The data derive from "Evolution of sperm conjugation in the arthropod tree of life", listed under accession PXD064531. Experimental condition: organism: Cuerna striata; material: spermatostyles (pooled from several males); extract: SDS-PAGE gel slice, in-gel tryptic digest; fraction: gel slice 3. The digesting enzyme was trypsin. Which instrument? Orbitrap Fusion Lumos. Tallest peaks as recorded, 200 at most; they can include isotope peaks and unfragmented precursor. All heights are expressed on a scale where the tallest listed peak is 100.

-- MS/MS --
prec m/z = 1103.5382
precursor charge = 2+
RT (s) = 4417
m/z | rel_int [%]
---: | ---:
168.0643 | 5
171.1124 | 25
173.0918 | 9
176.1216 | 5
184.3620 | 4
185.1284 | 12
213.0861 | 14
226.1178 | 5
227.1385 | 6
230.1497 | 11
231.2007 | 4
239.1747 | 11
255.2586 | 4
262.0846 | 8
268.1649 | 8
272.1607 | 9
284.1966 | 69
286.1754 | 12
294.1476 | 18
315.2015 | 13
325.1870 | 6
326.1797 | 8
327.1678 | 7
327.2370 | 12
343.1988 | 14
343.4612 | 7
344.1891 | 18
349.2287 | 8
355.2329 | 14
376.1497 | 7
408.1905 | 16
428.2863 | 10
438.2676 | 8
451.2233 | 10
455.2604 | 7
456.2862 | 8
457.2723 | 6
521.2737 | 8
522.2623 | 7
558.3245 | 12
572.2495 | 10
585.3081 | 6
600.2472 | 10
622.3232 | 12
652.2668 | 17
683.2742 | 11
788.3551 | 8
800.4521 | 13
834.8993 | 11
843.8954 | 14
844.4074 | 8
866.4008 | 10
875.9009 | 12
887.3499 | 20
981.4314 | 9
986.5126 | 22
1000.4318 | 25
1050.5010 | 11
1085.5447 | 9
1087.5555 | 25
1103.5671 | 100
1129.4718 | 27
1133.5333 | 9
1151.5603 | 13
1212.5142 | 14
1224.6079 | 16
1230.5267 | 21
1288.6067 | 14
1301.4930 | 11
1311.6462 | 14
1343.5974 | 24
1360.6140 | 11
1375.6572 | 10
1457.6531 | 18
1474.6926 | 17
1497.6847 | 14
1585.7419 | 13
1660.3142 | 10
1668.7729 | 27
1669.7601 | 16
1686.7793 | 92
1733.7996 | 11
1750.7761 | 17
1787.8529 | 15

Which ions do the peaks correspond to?
284.1966 b3, 171.1124 b2, 1087.5555 y10-CH4SO, 986.5126 y9-CH4SO, 294.1476 y2, 408.1905 y3, 1787.8529 y16-CH4SO, 355.2329 b4, 1288.6067 y11, 843.8954 y15-CH4SO 2+, 1311.6462 y12-CH4SO, 800.4521 y7-CH4SO, 1151.5603 y10, 875.9009 y15 2+, 286.1754 internal LAT, 622.3232 y5, 327.2370 a4, 558.3245 y5-CH4SO, 230.1497 y2-CH4SO, 1375.6572 y12, 521.2737 y4, 268.1649 internal LAT-H2O, 438.2676 b5-H2O, 376.1497 internal PDY

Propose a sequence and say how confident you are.
GILATPDYSHTGELETLNM(ox)K (confidence 99%)

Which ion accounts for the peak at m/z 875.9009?
The peak at m/z 875.9009 is assigned to y15 2+, which represents the last 15 residues (PDYSHTGELETLNMK), charge 2+.

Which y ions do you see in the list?
y2, y3, y4, y5, y10, y11, y12 and y15.

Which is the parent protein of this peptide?
Isocitrate dehydrogenase [NAD] subunit, mitochondrial (g.29266, A0A1B6FXP9, Cuerna arida), residues 109 to 128.

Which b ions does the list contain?
b2, b3 and b4.